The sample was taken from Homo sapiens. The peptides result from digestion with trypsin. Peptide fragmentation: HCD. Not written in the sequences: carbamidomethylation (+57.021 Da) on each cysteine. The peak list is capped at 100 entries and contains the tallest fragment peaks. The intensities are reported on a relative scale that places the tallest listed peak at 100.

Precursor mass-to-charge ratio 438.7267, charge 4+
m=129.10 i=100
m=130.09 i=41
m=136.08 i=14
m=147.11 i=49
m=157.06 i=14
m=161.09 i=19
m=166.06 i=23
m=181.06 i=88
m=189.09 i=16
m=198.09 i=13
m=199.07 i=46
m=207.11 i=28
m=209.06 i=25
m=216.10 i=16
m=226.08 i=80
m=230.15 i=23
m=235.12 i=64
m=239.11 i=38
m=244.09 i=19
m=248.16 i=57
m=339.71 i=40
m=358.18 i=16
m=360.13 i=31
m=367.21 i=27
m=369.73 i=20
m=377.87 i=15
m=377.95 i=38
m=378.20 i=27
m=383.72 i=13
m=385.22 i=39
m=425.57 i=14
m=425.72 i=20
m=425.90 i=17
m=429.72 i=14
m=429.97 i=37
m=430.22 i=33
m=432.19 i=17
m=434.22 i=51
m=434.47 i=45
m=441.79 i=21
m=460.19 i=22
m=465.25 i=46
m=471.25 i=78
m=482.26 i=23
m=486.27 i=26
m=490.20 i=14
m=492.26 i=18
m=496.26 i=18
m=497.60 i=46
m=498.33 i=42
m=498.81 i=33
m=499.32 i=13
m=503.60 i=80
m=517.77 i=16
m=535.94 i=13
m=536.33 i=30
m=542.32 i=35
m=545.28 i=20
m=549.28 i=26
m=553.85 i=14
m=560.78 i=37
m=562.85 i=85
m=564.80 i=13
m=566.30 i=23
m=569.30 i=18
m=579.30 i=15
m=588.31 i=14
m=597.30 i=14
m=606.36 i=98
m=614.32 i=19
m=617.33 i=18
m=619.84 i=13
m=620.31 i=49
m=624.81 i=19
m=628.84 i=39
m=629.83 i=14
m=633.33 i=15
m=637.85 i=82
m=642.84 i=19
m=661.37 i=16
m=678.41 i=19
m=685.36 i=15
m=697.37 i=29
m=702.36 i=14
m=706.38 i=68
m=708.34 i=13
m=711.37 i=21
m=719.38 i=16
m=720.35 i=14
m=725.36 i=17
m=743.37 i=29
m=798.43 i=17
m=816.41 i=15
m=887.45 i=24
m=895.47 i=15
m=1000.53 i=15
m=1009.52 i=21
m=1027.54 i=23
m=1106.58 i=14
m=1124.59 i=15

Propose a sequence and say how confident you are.
ENPHVRYIEQTHTK
Certainty: 0.99

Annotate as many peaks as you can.
y1-H2O 129.10
y1-NH3 130.09
immonium Y 136.08
y1 147.11
a2 216.10
b2-H2O 226.08
y2-H2O 230.15
int PH 235.12
int TH 239.11
b2 244.09
y2 248.16
b6-H2O 2+ 358.18
y3-H2O 367.21
y12 4+ 377.95
y12 4+ isotope 378.20
y3 385.22
y10 3+ 425.57
y10 3+ isotope 425.90
precursor-H2O 4+ 434.22
precursor-NH3 4+ 434.47
b4-H2O 460.19
y11 3+ 471.25
y4 486.27
b8-H2O 2+ 496.26
y12 3+ 503.60
b9-H2O 2+ 560.78
y9-H2O 2+ 579.30
y9 2+ 588.31
y5-NH3 597.30
y5 614.32
b10-H2O 2+ 624.81
y10-H2O 2+ 628.84
y10 2+ 637.85
y11-H2O 2+ 697.37
y11 2+ 706.38
y6-H2O 725.36
y6 743.37
b8 1009.52